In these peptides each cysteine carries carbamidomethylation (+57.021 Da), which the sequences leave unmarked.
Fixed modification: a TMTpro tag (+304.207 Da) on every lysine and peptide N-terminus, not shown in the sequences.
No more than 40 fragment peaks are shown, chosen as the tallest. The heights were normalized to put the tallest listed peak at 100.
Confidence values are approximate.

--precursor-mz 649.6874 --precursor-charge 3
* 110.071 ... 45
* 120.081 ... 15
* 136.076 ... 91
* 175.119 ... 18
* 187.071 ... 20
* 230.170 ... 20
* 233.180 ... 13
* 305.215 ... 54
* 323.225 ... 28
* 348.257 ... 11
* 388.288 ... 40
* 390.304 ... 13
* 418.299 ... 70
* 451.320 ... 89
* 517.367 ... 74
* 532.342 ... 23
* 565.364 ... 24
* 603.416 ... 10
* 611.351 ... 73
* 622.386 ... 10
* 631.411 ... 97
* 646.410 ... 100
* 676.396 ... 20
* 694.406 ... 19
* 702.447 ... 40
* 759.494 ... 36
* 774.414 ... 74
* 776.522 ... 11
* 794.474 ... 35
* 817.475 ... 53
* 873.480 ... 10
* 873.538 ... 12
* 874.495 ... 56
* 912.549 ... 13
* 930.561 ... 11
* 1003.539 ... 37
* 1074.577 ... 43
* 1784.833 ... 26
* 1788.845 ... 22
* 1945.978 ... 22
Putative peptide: LVNAN[Deamidated]GEAVYCK
Match confidence: 99%
PTMs: deamidation on N5 | Molecular formula: C73[13C]14H141N17[15N]4O26S | Calculated mass: 1946.0428 Da | Error: -1.3 ppm | Share of listed intensity explained: 61% | Cleavages seen: 11 of 11 | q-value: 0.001 | Observed mass: 1946.040 Da
Annotation: 451.32 (y1 +K) | 611.35 (y2 +C) | 774.41 (y3 +Y) | 873.48 (y4 +V) | 418.30 (b1 +L) | 517.37 (b2 +V) | 631.41 (b3 +N) | 702.45 (b4 +A) | 817.48 (b5 +N[Deamidated]) | 874.50 (b6 +G) | 1003.54 (b7 +E) | 1074.58 (b8 +A) | 390.30 (a1) | 603.42 (a3) | 187.07 (internal AN[Deamidated]) | 136.08 (imm(Y)) | 305.22 (tag ion)

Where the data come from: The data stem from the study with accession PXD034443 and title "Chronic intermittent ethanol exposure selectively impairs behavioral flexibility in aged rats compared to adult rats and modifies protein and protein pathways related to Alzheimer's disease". The sample derives from Rattus norvegicus. Sample details: material: hippocampus; time: aged (70 weeks old at start); tmt mix: ethanol gavage and water gavage rats; fraction: 3. Proteins were cut into peptides with trypsin. The instrument was Q Exactive HF.